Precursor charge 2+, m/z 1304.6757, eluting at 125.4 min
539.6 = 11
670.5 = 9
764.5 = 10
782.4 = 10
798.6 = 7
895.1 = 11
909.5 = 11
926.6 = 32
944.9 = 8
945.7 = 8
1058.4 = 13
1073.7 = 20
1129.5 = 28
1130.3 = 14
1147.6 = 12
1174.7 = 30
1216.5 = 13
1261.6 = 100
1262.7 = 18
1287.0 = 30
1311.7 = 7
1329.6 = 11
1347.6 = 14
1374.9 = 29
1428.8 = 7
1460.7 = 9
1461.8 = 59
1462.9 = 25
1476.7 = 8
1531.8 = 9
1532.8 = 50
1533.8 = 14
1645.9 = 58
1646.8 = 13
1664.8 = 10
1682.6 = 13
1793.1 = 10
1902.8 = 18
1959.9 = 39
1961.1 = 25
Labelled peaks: y10 = 1261.6; y12 = 1461.8; y14 = 1645.9; y13 = 1532.8; y18 = 1959.9; y7 = 926.6; y9 = 1174.7; y11 = 1374.9; b11-H2O = 1129.5; y12 isotope = 1462.9; y18 isotope = 1961.1; y8 = 1073.7; y10 isotope = 1262.7; y17 = 1902.8; b13 = 1347.6; y13 isotope = 1533.8; b10-H2O = 1058.4; b12-H2O = 1216.5; y14 isotope = 1646.8; b11 = 1147.6; b13-H2O = 1329.6; y4 = 539.6; y7-NH3 = 909.5; b16-H2O = 1664.8; b17-H2O = 1793.1; y5 = 670.5; b9-H2O = 945.7; y6 = 798.6
Candidate peptides:
  YSVWIGGSILASLSTFQQMWISK[+6.0201]	99%
Formula: C116[13C]6H184N28O33S
Intensity explained: 83%
Backbone bonds with an ion: 13 of 22
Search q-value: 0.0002
Measured neutral mass: 2607.337 Da
Residues whose order the peaks leave open: Y1-I5, G7-I9, W20-K23

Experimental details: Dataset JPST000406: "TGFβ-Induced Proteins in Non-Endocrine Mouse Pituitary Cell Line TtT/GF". In terms of species, the sample is from Mus musculus. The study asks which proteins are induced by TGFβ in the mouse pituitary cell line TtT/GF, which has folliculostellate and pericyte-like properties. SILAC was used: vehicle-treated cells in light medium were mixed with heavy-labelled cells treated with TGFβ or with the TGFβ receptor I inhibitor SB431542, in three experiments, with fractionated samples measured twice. Recorded for this sample: strain: TtT/GF; material: cultured cells; silac mix: vehicle (light) and TGFβ (heavy); fraction: fraction 24. Digestion was done with trypsin. Instrument for these spectra: LTQ Orbitrap. Expect fragment mass errors of up to 0.5 m/z.